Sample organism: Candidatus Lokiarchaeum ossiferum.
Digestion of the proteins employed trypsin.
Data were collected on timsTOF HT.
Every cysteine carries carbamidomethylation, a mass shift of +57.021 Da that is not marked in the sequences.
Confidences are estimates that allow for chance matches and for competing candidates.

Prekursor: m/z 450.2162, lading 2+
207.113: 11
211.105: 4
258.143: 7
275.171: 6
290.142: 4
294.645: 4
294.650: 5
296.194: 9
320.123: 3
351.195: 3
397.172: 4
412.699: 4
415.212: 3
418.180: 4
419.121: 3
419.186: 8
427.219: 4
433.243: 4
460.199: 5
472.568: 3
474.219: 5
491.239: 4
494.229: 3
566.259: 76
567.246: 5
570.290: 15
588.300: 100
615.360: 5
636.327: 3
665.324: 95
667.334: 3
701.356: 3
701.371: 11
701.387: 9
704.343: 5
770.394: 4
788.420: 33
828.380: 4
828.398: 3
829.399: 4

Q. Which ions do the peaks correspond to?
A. y2+ +DR = 290.142 | y3+ +E = 419.186 | y4+ +F = 566.259 | y5+ +V = 665.324 | y6+ +Y = 828.380 | a2+ = 207.113

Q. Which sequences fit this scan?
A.
1) AYVFEDR 99%